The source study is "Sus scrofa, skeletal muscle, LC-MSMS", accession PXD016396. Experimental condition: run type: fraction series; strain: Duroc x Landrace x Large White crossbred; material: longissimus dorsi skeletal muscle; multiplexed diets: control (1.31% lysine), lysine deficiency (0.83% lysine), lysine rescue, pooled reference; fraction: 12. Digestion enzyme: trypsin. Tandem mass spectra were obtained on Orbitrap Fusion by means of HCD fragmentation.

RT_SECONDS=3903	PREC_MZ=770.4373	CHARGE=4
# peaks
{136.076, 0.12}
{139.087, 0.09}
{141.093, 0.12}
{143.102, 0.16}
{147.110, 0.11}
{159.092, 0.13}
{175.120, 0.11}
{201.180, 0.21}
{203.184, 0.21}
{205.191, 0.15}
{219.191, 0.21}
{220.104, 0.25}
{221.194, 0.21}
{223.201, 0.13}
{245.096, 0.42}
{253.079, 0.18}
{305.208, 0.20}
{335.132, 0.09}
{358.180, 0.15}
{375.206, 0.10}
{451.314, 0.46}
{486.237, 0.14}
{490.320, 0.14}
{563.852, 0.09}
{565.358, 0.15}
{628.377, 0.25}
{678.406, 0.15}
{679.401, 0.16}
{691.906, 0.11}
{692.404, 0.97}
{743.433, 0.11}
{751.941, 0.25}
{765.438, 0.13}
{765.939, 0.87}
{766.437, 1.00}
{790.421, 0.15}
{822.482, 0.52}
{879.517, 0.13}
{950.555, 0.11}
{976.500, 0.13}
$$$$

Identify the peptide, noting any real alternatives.
- [+304.2054]-K[+304.2054]IEFEQFLPM[+15.9949]LQAISNNK[+304.2054] 99%

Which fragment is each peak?
mz,ion
245.096,internal-PM[+15.9949]
358.180,internal-LPM[+15.9949]
375.206,y4-NH3^2+
451.314,y1
486.237,internal-PM[+15.9949]LQ
490.320,b3^2+
563.852,b4^2+
565.358,y2
628.377,b5^2+
679.401,y3
692.404,b6^2+
765.939,b7^2+
766.437,y4
822.482,b8^2+
879.517,y5
950.555,y6